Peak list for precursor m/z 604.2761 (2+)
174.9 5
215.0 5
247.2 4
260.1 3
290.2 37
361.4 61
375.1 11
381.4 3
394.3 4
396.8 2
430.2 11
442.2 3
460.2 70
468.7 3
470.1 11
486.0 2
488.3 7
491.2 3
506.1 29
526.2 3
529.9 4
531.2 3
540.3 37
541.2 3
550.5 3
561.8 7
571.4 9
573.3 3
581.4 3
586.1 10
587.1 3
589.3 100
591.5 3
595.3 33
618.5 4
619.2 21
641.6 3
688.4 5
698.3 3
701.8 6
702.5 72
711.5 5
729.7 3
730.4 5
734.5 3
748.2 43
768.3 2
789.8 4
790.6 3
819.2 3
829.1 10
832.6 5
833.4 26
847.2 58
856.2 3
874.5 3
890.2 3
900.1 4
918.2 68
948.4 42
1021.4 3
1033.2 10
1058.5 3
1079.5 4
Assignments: 174.9: y1 +R, 290.2: y2 +D, 361.4: y3 +A, 460.2: y4 +V, 589.3: y5 +E, 702.5: y6 +L, 833.4: y7 +M, 948.4: y8 +D, 1079.5: y9 +M, 540.3: y9^2, 260.1: b3 +GAM, 375.1: b4 +D, 506.1: b5 +M, 619.2: b6 +L, 748.2: b7 +E, 847.2: b8 +V, 918.2: b9 +A, 1033.2: b10 +D, 442.2: y4-H2O, 571.4: y5-H2O, 488.3: b5-H2O, 595.3: p-H2O^2
Matches:
#1 GAMDMLEVADR: 0.99
Modified residues: none; Mass error: +0.3 ppm; Intensity explained: 81%; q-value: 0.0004; From protein: R-phenyllactate dehydratase subunit alpha (fldB, A0A136WE19); Position in protein: 68-78; Organism: Anaerotignum neopropionicum; Measured neutral mass: 1206.538 Da

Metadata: Species in the dataset: Acetobacterium wieringae and Anaerotignum neopropionicum DSM 3847. The study asks how a synthetic co-culture of the carboxydotrophic acetogen Acetobacterium wieringae strain JM and the propionigenic Anaerotignum neopropionicum converts carbon monoxide into propionate. Co-cultures grown on CO with acetate were sampled for proteomics at the acetogenic phase (day 4) and at later propionigenic phases (days 11 and 15); gel lanes were cut into slices and measured separately. The sample: strain: Acetobacterium wieringae strain JM + Anaerotignum neopropionicum DSM 3847; material: cell pellet; treatment: carbon monoxide with 20 mM acetate; medium: basal medium with 1 mM formate, 0.1 g/L yeast extract, 20 mM acetate, CO/N2/CO2 (50:30:20) headspace; time: day 15; extract: SDS lysate, in-gel trypsin digest; fraction: gel slice 2. Peptides were produced with trypsin as the protease. Run on LTQ Orbitrap, fragmented with CID. Fragments were measured at unit resolution, so match them within 0.5 m/z.